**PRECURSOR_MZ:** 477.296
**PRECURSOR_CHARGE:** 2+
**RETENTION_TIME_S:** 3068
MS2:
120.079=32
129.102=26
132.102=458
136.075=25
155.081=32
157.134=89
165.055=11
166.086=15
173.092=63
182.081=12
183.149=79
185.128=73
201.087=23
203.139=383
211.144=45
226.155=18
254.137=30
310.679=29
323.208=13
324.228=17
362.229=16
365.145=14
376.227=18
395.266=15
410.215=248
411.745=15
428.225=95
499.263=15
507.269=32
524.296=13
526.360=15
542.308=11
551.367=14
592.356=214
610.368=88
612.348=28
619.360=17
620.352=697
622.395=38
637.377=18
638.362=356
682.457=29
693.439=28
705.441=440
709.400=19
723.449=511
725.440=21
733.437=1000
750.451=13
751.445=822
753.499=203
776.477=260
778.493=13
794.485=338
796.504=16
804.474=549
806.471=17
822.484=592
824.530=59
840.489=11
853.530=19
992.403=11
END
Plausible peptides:
1. EAARPLLAL (99%)
Modifications: none | Calculated mass: 952.5706 Da | Share of listed intensity explained: 82% | Source protein: Tumor necrosis factor alpha-induced protein 2 (TNFAIP2, Q03169) | Precursor neutral mass: 952.577 Da | Order not fixed by the main ion series: P5-L6
Identified fragments: 733.44 = b7-18 | 751.45 = b7 | 620.35 = b6-18 | 822.48 = b8 | 804.47 = b8-18 | 723.45 = a7 | 132.10 = y1 | 203.14 = y2 | 638.36 = b6 | 794.49 = a8 | 410.22 = b4-18 | 753.50 = y7 | 428.23 = b4 | 610.37 = a6 | 183.15 = int(PL-28) | 185.13 = y2-18 | 173.09 = a2 | 824.53 = y8 | 211.14 = int(PL) | 507.27 = b5-18 | 254.14 = b5-18^2 | 310.68 = b6-18^2 | 682.46 = y6 | 201.09 = b2 | 376.23 = b7^2 | 324.23 = int(PLL) | 411.75 = b8^2 | 526.36 = y5 | 395.27 = int(PLLA)

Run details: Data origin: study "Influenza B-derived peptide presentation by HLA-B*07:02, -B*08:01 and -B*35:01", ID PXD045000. The material is from Homo sapiens. The study identifies influenza B virus peptides presented by HLA-B*07:02, -B*08:01 and -B*35:01, using C1R B-lymphoblastoid cells transfected with each allele, infected with influenza B or left uninfected, and profiling HLA class I immunopeptidomes. This deposit holds the uninfected C1R.B*07:02 and C1R.B*35:01 samples, each split into 9 peptide fraction pools. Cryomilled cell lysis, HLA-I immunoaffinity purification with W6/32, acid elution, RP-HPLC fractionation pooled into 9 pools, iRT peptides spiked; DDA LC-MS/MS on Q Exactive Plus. Recorded for this sample: strain: C1R.B*35:01; material: B-lymphoblastoid cells; genotype: transfected with HLA-B*35:01; treatment: uninfected; extract: HLA class I peptides immunopurified with W6/32 antibody; fraction: pool 6. Data were acquired on peptides that had not been treated with a protease.